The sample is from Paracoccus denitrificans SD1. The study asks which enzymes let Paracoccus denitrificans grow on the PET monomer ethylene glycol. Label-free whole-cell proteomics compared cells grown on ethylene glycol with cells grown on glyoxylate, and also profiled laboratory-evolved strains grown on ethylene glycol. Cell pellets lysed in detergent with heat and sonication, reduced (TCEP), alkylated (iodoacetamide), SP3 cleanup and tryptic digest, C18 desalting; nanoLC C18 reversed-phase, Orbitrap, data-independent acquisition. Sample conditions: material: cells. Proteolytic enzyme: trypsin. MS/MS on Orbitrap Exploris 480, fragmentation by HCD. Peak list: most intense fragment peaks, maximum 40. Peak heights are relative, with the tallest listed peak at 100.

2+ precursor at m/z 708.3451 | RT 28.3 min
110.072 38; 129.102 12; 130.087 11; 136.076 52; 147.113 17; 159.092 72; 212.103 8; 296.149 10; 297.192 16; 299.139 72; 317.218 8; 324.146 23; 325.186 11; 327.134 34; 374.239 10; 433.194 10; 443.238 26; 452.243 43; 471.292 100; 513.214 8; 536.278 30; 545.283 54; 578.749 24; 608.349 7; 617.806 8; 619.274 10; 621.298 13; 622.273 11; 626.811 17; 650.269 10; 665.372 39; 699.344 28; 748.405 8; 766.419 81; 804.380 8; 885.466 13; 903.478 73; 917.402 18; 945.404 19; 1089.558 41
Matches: {"YYWHTGHPGGIK": "high"}
PTMs: none
Chemical formula: C68H90N18O16
Monoisotopic mass: 1414.6782 Da
Mass error: -1.8 ppm
Matched intensity: 96%
Cleavages seen: 11 of 11
Taxon: Paracoccus denitrificans
Assignments:
- 147.11: y1
- 317.22: y3
- 374.24: y4
- 471.29: y5
- 608.35: y6
- 665.37: y7
- 766.42: y8
- 903.48: y9
- 452.24: y9++
- 1089.56: y10
- 545.28: y10++
- 626.81: y11++
- 327.13: b2
- 513.21: b3
- 650.27: b4
- 945.40: b7
- 578.75: b10++
- 129.10: y1-H2O
- 130.09: y1-NH3
- 748.41: y8-H2O
- 885.47: y9-H2O
- 443.24: y9-H2O++
- 536.28: y10-H2O++
- 617.81: y11-H2O++
- 299.14: a2
- 622.27: a4
- 917.40: a7
- 699.34: p-H2O++
- 212.10: internal PGG
- 296.15: internal WH-CO
- 324.15: internal WH
- 325.19: internal PGGI
- 433.19: internal HTGH
- 110.07: imm H
- 136.08: imm Y
- 159.09: imm W